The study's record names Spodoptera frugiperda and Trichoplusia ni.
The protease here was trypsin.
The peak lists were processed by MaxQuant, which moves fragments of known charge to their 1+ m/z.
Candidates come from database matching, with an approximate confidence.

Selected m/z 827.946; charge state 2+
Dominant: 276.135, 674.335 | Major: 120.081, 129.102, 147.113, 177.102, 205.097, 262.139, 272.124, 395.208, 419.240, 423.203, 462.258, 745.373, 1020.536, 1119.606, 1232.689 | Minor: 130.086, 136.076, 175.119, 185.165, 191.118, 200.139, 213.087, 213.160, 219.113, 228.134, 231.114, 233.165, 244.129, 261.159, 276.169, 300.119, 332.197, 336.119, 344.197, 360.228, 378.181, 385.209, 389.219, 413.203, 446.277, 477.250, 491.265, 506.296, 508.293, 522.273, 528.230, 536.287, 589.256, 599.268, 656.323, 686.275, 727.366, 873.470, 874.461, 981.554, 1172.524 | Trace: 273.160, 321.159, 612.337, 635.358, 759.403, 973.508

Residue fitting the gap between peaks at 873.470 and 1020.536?
A gap of 147.066 fits phenylalanine (F), residue mass 147.068.

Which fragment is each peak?
120.08 (immonium F) | 129.10 (y1-H2O+) | 130.09 (y1-NH3+) | 147.11 (y1+) | 177.10 (a2+) | 185.17 (internal IV-CO) | 191.12 (internal FA-CO) | 200.14 (internal KA) | 205.10 (b2+) | 213.09 (internal PD) | 213.16 (internal IV) | 219.11 (internal FA) | 233.17 (internal FI-CO) | 244.13 (y2-H2O+) | 261.16 (internal FI) | 262.14 (y2+) | 276.14 (b3+) | 276.17 (internal FK) | 300.12 (internal PDS) | 332.20 (internal AFI) | 360.23 (internal FIV) | 395.21 (a4+) | 413.20 (internal PDSI) | 423.20 (b4+) | 446.28 (internal VFKA) | 462.26 (y4+) | 508.29 (a5+) | 528.23 (internal PDSID) | 536.29 (b5+) | 635.36 (b6+) | 656.32 (y6-H2O+) | 674.34 (y6+) | 727.37 (y7-H2O+) | 745.37 (y7+) | 873.47 (y8+) | 981.55 (b9+) | 1020.54 (y9+) | 1119.61 (y10+) | 1232.69 (y11+)

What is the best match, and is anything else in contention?
GFAFIVFKAPDSIDK
Probability: 0.99
Not ruled out: none close

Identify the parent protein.
RNA-binding protein squid isoform X1 (LOC118269745, A0A9R0EKE2, Spodoptera frugiperda), residues 84 to 98; number of other genes with the same peptide: 2.

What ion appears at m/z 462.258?
The ion at m/z 462.258 is y4+, corresponding to the last 4 residues (SIDK), charge 1+.